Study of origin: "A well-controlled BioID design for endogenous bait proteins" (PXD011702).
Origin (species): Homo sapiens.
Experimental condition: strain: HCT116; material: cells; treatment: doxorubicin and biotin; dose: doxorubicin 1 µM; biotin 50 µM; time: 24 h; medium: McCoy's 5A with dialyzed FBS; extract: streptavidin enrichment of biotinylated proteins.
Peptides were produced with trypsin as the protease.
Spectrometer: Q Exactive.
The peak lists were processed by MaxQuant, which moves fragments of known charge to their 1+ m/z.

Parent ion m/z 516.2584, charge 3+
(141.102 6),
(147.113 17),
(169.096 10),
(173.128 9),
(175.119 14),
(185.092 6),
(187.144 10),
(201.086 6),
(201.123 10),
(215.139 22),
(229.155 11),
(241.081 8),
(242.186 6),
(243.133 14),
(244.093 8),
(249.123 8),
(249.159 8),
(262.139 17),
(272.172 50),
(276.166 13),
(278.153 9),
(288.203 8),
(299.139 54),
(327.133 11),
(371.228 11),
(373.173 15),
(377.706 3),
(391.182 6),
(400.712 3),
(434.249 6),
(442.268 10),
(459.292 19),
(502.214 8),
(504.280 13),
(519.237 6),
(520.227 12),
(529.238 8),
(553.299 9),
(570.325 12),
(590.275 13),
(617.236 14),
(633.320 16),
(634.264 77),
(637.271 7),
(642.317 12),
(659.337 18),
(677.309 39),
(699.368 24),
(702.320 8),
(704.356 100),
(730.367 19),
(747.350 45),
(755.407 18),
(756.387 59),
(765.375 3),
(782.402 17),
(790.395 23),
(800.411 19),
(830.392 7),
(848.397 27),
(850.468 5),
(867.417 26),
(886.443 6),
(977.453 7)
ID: KLEAQETLNEEDK
Confidence: 0.99
Runners-up: n/a
Elemental formula: C64H107N17O27
Theoretical neutral mass: 1545.7522 Da
Mass error: +0.7 ppm
Bonds covered: 11 of 12
Taxon: Homo sapiens
Annotation:
- y1+, 147.113
- b2+, 242.186
- y2+, 262.139
- b3+, 371.228
- y3-H2O+, 373.173
- y3+, 391.182
- b7++, 400.712
- b4+, 442.268
- y4-H2O+, 502.214
- y4+, 520.227
- b5-NH3+, 553.299
- b5+, 570.325
- y5-NH3+, 617.236
- y5+, 634.264
- b6+, 699.368
- y6+, 747.350
- b7-H2O+, 782.402
- b7+, 800.411
- y7-H2O+, 830.392
- y7+, 848.397
- y8+, 977.453